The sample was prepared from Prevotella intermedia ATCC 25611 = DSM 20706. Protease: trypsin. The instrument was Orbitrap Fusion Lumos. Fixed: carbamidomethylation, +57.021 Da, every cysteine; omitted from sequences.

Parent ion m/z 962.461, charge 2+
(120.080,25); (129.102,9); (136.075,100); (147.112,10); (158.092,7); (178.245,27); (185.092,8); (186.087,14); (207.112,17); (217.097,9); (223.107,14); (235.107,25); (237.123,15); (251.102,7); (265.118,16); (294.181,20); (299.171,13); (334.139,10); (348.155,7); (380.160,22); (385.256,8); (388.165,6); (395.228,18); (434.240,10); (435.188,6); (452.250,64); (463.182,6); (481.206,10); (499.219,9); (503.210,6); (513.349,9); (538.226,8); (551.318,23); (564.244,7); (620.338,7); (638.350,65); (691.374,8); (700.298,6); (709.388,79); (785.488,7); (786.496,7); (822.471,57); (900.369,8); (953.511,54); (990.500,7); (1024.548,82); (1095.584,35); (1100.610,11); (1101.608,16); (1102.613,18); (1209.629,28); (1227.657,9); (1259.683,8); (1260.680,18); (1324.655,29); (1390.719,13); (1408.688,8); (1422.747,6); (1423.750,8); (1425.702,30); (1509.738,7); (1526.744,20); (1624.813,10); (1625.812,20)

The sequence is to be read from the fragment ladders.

Precursor m/z 962.461 at 2+ works out to 1922.907 Da neutral mass.

For the y series, read from the C-terminus and start from water plus a proton (19.018):
y1 147.112: +128.094 = K
y2 294.181: +147.069 = F
y3 395.228: +101.047 = T
y4 452.250: +57.022 = G
y5 551.318: +99.068 = V
y6 638.350: +87.032 = S
y7 709.388: +71.038 = A
y8 822.471: +113.083 = L/I
y9 953.511: +131.040 = M
y10 1024.548: +71.037 = A
y11 1095.584: +71.036 = A
y12 1209.629: +114.045 = N
y13 1324.655: +115.026 = D
y14 1425.702: +101.047 = T
y15 1526.744: +101.042 = T
Remainder from the last y ion to MH+: 397.17 = a gap that this step does not resolve

b-ion ladder, read starting at the N-terminus, from a single proton (1.007):
b2 235.107: +234.100 = possibly A + Y, or F + S, or H + P
b4 499.219: +264.112 = possibly T + Y
b? 900.369: +401.150 = a gap that this step does not resolve

Between the cleavages of b 235.107 and y 1526.744, by the precursor mass: 163.07 = Y

These singly charged ions give only part of the sequence: <234.100>YTTDNAAMLASVGTFK. Leu and Ile weigh the same, so both are written L.

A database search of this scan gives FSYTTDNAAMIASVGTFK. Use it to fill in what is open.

- FS: calculated 234.100, observed 234.100
Peptide mass: 1922.908 Da (calculated).

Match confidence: 99%
Peak labels: 147.112 [y1] | 294.181 [y2] | 395.228 [y3] | 452.250 [y4] | 551.318 [y5] | 638.350 [y6] | 709.388 [y7] | 822.471 [y8] | 953.511 [y9] | 1024.548 [y10] | 1095.584 [y11] | 1209.629 [y12] | 1324.655 [y13] | 1425.702 [y14] | 1526.744 [y15] | 235.107 [b2] | 499.219 [b4] | 900.369 [b8] | 129.102 [y1-H2O] | 434.240 [y4-H2O] | 620.338 [y6-H2O] | 691.374 [y7-H2O] | 1408.688 [y14-NH3] | 217.097 [b2-H2O] | 380.160 [b3-H2O] | 481.206 [b4-H2O] | 207.112 [a2] | 158.092 [internal NA-CO] | 186.087 [internal NA] | 223.107 [internal SY-CO] | 237.123 [internal YT-CO] | 251.102 [internal SY] | 265.118 [internal YT] | 388.165 [internal NAAM] | 120.080 [immonium F] | 136.075 [immonium Y]